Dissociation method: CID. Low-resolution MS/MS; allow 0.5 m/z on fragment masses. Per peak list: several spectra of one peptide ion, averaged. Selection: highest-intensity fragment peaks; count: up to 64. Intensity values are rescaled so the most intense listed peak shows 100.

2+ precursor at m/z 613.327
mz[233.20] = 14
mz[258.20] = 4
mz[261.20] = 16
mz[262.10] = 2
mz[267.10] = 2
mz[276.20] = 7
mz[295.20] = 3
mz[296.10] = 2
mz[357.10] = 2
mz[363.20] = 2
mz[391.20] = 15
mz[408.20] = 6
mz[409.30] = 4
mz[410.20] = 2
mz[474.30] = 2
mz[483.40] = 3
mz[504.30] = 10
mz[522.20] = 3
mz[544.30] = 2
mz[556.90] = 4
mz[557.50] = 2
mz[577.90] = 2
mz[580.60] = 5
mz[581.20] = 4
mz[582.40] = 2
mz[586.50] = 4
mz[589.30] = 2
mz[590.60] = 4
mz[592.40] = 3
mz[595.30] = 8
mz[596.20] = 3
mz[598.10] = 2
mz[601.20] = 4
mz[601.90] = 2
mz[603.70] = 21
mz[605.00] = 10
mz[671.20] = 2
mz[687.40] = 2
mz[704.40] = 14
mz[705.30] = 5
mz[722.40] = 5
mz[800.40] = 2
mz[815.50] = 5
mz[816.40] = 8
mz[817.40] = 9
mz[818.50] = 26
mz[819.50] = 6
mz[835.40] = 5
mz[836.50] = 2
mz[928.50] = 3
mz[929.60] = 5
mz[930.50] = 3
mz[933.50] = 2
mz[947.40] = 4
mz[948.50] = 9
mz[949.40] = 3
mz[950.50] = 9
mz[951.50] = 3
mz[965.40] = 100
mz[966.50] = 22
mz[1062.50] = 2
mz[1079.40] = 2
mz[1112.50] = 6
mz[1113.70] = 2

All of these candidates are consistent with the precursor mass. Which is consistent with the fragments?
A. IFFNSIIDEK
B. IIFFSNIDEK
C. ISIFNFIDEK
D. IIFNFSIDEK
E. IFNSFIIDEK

A = IFFNSIIDEK. Matching the b and y ions to the spectrum gives 17 for A, 10 for B, 9 for C, 10 for D and 12 for E.

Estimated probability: 0.99
Identified fragments: a2 (233.20), y2-H2O (258.20), b2 (261.20), y2 (276.20), y3 (391.20), b3 (408.20), y8++ (483.40), y4 or b4-H2O (504.30), b4 (522.20), y9++ (556.90), y6-NH3 (687.40), y6 (704.40), b6 (722.40), y7-H2O (800.40), b7-H2O (817.40), y7 or b7-NH3 (818.50), b7 (835.40), b7 iso1 (836.50), b8-NH3 (933.50), y8-H2O (947.40), y8-NH3 (948.50), y8-NH3 iso1 (949.40), b8 (950.50), b8 iso1 (951.50), y8 (965.40), y8 iso1 (966.50), b9-NH3 (1062.50), y9 (1112.50), y9 iso1 (1113.70)